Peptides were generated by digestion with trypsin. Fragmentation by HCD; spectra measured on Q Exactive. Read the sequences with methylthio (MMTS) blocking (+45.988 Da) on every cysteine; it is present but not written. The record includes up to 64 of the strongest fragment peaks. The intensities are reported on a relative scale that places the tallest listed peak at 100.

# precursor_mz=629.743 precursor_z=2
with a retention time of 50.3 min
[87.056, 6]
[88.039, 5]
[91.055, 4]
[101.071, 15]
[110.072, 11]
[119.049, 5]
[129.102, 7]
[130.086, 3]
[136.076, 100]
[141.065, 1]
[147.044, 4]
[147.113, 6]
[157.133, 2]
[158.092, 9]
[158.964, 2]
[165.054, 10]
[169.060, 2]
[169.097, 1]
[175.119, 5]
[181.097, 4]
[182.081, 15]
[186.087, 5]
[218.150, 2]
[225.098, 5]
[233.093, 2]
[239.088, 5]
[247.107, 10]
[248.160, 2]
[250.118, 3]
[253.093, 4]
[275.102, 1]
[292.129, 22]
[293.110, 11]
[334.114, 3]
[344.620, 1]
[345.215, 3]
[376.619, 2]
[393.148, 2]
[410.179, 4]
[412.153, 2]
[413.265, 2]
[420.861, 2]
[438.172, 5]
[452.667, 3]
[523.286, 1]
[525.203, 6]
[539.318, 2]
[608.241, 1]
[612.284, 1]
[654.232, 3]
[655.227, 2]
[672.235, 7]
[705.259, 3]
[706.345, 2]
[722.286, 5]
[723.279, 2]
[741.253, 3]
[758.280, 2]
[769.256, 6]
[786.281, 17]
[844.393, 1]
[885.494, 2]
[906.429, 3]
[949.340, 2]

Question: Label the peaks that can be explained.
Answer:
- 136.08: imm Y
- 292.13: y2-18
- 786.28: b7
- 182.08: y1
- 101.07: imm Q
- 110.07: imm H
- 293.11: y2-17
- 158.09: a2
- 672.24: b6
- 87.06: a1
- 525.20: b5
- 769.26: b7-17
- 88.04: imm D
- 438.17: b4
- 722.29: b7-64
- 186.09: b2
- 225.10: internal HS
- 253.09: internal DH
- 410.18: a4
- 654.23: b6-18
- 169.06: b2-17
- 949.34: b8
- 608.24: b6-64

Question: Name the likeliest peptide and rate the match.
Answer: NADHSM[+15.9949]NYQY (very strong)

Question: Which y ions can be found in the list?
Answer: y1.

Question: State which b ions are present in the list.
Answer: b2, b4, b5, b6, b7 and b8.